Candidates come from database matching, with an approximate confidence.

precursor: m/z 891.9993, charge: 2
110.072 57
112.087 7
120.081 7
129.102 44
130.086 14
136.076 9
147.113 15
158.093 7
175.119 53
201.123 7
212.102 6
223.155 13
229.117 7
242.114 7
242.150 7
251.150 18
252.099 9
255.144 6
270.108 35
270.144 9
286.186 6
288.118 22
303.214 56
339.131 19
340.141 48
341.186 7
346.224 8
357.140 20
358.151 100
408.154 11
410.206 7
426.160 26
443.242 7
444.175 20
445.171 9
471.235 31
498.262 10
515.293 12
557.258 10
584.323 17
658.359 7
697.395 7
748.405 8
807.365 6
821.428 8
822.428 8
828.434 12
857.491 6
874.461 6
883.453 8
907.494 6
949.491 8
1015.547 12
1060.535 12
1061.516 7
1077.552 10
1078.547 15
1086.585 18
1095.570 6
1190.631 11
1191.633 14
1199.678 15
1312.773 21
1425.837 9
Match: GYHLLLASATLQPDKR
Est. probability: 0.99
Modified residues: none; Molecular formula: C80H131N23O23; Calculated mass: 1781.9788 Da; Precursor mass error: +2.9 ppm; Explained intensity: 53%; Cleavages seen: 9 of 15
Marked peaks:
- immonium H, 110.07
- immonium R-NH3, 112.09
- immonium Y, 136.08
- y1-NH3, 158.09
- y1, 175.12
- int(HL-CO), 223.16
- int(LQ), 242.15
- int(HL), 251.15
- y2-NH3, 286.19
- y2, 303.21
- b3-H2O, 340.14
- b3, 358.15
- a4, 443.24
- b4, 471.24
- y4-NH3, 498.26
- y4, 515.29
- b5, 584.32
- b6, 697.40
- y7, 857.49
- y9, 1015.55
- y10, 1086.59
- y11, 1199.68
- y12, 1312.77
- y13, 1425.84

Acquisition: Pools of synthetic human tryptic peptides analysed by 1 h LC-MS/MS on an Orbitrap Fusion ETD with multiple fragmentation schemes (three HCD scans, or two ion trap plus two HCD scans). Conditions of this sample: run type: standard. Fragment ions were generated by HCD. Material: synthetic peptides.